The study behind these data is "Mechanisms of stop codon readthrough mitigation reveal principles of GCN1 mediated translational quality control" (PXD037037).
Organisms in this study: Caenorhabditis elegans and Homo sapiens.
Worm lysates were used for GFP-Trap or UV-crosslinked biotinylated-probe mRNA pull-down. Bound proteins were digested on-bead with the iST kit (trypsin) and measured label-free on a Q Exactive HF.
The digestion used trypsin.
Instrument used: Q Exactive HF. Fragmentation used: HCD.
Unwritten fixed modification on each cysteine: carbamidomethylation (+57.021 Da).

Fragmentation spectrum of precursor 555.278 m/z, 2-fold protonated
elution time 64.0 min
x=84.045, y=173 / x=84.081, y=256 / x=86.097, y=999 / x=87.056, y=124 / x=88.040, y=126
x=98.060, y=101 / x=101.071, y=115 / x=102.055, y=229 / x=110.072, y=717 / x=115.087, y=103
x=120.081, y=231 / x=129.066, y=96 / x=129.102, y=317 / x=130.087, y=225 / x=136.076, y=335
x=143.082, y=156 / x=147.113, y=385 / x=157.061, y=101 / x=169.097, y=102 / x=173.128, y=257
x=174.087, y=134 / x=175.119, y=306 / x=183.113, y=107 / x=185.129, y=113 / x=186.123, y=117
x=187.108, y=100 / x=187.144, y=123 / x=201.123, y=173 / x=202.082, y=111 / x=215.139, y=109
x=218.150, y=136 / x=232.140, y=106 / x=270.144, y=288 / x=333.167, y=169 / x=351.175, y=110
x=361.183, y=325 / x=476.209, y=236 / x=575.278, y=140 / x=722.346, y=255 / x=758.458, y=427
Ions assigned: 147.113 = y_1 | 202.082 = b_2 | 129.102 = y_1-18 | 130.087 = y_1-17 | 87.056 = a_1 | 174.087 = a_2 | 84.045 = E-18 immonium | 84.081 = K-17 immonium | 86.097 = L/I immonium | 102.055 = E immonium | 136.076 = Y immonium
Call: NSLENEYLK
Match probability: 90%
Also possible: -
Formula: C48H76N12O18
Bond coverage: 2 of 8
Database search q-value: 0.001
Precursor neutral mass: 1108.541 Da
Stretches of unproven order: N1-S2, L3-L8